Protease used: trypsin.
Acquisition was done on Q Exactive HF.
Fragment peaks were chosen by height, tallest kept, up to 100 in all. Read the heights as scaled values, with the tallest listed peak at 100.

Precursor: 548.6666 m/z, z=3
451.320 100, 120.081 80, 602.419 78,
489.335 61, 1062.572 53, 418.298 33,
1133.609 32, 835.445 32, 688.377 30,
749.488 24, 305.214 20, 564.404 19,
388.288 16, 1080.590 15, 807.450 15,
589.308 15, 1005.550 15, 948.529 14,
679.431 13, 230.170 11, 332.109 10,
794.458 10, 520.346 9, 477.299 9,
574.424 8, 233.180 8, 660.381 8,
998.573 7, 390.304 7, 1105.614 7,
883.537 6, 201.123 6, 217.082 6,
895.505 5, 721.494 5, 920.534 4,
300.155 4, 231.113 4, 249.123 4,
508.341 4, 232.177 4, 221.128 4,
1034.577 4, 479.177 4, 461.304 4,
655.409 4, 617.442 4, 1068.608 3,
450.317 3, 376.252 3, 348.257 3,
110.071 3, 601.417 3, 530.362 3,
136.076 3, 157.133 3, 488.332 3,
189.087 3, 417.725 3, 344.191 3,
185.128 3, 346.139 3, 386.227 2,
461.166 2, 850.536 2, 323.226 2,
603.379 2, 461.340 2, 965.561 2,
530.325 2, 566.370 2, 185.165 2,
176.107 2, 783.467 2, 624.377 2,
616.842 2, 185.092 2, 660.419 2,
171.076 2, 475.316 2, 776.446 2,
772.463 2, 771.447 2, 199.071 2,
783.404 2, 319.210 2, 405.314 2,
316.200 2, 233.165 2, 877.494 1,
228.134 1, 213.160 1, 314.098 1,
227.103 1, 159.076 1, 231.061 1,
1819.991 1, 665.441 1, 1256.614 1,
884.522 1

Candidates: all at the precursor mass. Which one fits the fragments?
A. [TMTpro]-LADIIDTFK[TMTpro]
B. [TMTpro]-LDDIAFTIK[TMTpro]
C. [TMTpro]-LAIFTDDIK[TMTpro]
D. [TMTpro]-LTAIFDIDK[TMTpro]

It's C: [TMTpro]-LAIFTDDIK[TMTpro]. Compare the matched b and y ions: 3 for A, 5 for B, 12 for C and 6 for D.

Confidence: 99%
Peak identities: 451.32 is y1, 120.08 is Imm-F, 602.42 is b3, 489.34 is b2, 1062.57 is b7-H2O, 418.30 is b1, 749.49 is b4, 305.21 is cleaved tag, 564.40 is y2, 1080.59 is b7, 679.43 is y3, 332.11 is internal TDD, 794.46 is y4, 574.42 is a3, 390.30 is a1, 217.08 is internal TD, 895.51 is y5, 721.49 is a4, 231.11 is internal FT-H2O, 249.12 is internal FT, 221.13 is internal FT-CO, 479.18 is internal FTDD, 157.13 is internal AI-CO, 189.09 is internal TD-CO, 185.13 is internal AI, 850.54 is b5, 461.34 is a2, 965.56 is b6, 776.45 is y4-H2O, 199.07 is internal TD-H2O, 877.49 is y5-H2O, 314.10 is internal TDD-H2O, 231.06 is internal DD